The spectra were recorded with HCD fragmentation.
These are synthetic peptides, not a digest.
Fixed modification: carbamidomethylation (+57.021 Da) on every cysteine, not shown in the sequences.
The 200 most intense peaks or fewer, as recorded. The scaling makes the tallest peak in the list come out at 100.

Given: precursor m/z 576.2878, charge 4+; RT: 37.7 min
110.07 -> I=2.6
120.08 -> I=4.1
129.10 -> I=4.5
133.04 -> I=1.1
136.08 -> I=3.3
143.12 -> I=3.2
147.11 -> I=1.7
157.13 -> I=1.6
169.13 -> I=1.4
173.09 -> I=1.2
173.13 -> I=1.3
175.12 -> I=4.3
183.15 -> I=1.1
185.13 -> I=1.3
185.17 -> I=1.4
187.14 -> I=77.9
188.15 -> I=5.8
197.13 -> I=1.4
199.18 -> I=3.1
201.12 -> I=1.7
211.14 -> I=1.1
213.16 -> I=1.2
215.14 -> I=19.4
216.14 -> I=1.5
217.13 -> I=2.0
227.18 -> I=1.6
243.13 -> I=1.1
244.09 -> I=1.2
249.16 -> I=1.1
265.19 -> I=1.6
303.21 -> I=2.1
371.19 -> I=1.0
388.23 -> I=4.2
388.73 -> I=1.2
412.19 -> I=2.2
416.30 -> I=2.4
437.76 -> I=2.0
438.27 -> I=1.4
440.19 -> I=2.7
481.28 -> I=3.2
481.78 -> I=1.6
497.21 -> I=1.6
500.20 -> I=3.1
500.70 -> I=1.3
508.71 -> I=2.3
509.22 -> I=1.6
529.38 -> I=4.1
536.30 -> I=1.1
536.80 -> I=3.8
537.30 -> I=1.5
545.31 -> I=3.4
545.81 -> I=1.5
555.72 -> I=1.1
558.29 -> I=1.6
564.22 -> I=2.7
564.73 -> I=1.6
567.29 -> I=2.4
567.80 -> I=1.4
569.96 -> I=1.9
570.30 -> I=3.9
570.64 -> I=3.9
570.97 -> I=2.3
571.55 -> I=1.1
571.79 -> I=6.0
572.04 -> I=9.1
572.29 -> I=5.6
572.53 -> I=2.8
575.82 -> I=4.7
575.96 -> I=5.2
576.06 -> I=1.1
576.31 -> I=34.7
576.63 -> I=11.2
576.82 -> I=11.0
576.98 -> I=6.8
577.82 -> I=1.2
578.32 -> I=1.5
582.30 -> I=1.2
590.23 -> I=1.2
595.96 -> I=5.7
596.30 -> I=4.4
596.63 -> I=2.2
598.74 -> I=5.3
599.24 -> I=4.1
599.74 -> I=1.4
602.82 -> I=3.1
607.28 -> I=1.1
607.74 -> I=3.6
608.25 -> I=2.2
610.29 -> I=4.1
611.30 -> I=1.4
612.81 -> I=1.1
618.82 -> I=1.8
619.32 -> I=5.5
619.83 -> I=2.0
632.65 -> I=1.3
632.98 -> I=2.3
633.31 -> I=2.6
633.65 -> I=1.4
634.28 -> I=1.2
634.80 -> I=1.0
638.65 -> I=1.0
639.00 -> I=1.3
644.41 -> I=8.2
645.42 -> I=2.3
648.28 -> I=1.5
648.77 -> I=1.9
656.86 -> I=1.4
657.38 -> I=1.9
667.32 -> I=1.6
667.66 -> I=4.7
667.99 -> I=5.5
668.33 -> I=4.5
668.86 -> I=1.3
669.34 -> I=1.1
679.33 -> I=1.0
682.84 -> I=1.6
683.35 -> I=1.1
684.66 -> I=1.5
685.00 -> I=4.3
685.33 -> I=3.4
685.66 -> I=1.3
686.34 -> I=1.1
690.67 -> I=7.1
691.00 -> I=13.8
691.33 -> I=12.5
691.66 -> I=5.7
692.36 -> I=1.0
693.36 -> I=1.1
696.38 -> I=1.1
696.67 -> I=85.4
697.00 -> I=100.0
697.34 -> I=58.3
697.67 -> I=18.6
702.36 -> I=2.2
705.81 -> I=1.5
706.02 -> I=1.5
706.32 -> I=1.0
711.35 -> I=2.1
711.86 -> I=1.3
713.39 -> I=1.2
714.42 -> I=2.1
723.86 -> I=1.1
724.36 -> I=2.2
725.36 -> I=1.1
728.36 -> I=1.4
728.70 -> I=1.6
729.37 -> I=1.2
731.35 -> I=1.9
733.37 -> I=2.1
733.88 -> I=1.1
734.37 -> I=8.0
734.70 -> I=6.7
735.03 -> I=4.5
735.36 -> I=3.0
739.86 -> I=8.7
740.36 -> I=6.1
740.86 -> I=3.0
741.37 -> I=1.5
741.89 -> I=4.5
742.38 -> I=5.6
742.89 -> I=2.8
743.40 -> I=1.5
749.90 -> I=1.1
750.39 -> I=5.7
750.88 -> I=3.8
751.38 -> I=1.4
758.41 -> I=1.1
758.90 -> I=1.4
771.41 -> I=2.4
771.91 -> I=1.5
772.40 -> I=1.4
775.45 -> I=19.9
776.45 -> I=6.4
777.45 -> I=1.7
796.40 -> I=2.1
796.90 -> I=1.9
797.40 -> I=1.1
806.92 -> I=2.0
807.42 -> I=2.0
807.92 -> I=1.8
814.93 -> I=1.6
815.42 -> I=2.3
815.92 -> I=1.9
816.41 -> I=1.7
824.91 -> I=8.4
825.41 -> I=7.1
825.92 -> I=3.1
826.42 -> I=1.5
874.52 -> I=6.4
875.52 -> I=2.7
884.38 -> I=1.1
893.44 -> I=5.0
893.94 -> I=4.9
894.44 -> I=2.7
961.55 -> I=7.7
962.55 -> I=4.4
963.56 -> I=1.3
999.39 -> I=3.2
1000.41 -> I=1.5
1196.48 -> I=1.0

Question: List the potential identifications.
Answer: TLSSQHGLGGCDQSVMDLIKR - 0.99

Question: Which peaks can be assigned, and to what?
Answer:
m/z 110.07: Imm-H
m/z 133.04: Imm-C(cam)
m/z 173.13: int. LS-CO
m/z 175.12: y1
m/z 187.14: a2
m/z 188.15: a2 isotope
m/z 197.13: b2-H2O
m/z 199.18: int. LI-CO
m/z 201.12: int. LS
m/z 215.14: b2
m/z 216.14: b2 isotope
m/z 227.18: int. LI
m/z 244.09: int. DQ
m/z 265.19: y4++
m/z 303.21: y2
m/z 388.23: y6++
m/z 388.73: y6++ isotope
m/z 416.30: y3
m/z 437.76: y7++
m/z 438.27: y7++ isotope
m/z 440.19: int. SSQH
m/z 481.28: y8++
m/z 481.78: y8++ isotope
m/z 529.38: y4
m/z 536.30: y9-H2O++
m/z 536.80: y9-NH3++
m/z 537.30: y9-NH3++ isotope
m/z 545.31: y9++
m/z 545.81: y9++ isotope
m/z 571.79: p-H2O++++
m/z 572.04: p-NH3++++
m/z 572.29: p-NH3++++ isotope
m/z 595.96: y16+++
m/z 596.30: y16+++ isotope
m/z 596.63: y16+++ 2nd isotope
m/z 602.82: y10++
m/z 638.65: y17+++
m/z 644.41: y5
m/z 667.66: y18+++
m/z 667.99: y18+++ isotope
m/z 668.33: y18+++ 2nd isotope
m/z 682.84: y11++
m/z 683.35: a7
m/z 696.67: y19+++
m/z 697.00: y19+++ isotope
m/z 697.34: y19+++ 2nd isotope
m/z 697.67: y19+++ 3rd isotope
m/z 705.81: b14-H2O++
m/z 711.35: b7
m/z 731.35: y13-NH3++
m/z 734.37: y20+++
m/z 734.70: y20+++ isotope
m/z 735.03: y20+++ 2nd isotope
m/z 735.36: y20+++ 3rd isotope
m/z 739.86: y13++
m/z 740.36: y13++ isotope
m/z 740.86: y13++ 2nd isotope
m/z 741.37: y13++ 3rd isotope
m/z 775.45: y6
m/z 776.45: y6 isotope
m/z 796.40: y14++
m/z 796.90: y14++ isotope
m/z 797.40: y14++ 2nd isotope
m/z 824.91: y15++
m/z 825.41: y15++ isotope
m/z 825.92: y15++ 2nd isotope
m/z 826.42: y15++ 3rd isotope
m/z 874.52: y7
m/z 875.52: y7 isotope
m/z 893.44: y16++
m/z 893.94: y16++ isotope
m/z 894.44: y16++ 2nd isotope
m/z 961.55: y8
m/z 962.55: y8 isotope
m/z 963.56: y8 2nd isotope

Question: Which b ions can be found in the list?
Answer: b2 and b7.

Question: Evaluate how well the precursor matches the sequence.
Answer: Calc. m/z 576.2874, error +0.7 ppm.